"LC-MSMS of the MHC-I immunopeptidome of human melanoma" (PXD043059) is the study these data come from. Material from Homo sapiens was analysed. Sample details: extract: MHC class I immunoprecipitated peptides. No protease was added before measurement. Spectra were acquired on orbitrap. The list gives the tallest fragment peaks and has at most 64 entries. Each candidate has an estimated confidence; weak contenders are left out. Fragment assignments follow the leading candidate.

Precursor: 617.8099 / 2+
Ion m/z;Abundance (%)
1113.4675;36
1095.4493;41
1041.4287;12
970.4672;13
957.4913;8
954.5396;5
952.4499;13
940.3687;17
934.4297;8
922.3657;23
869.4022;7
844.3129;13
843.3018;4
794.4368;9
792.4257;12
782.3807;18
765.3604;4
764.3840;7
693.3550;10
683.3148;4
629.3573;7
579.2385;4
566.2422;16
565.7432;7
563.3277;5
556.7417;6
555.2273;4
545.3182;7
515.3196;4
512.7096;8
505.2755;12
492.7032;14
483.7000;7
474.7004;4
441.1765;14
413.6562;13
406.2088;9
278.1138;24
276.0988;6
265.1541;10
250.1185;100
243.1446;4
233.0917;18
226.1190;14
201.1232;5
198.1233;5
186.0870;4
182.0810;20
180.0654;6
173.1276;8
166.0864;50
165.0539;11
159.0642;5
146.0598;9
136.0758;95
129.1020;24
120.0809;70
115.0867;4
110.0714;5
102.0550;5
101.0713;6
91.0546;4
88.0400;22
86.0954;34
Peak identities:
  166.09 y1 +F
  265.15 y2 +V
  794.44 y7
  957.49 y8 +Y
  278.11 b2 +NY
  441.18 b3 +Y
  555.23 b4 +N
  683.31 b5 +K
  782.38 b6 +V
  869.40 b7 +S
  970.47 b8 +T
  764.38 b6-H2O
  765.36 b6-NH3
  952.45 b8-H2O
  250.12 a2
  173.13 int(TV-CO)
  201.12 int(TV)
  243.14 int(NK)
  406.21 int(YNK)
  505.28 int(YNKV)
  120.08 imm(F)
  136.08 imm(Y)
Proposed sequence: NYYNKVSTVF, 99%
PTMs: none
Chemical formula: C58H83N13O17
Mass error: +1.8 ppm
Backbone bonds with an ion: 8 of 9
Protein: Eukaryotic translation initiation factor 3 subunit A (EIF3A, Q14152)
Position in protein: 274-283
Species: Homo sapiens
Order taken from the database: N1-Y2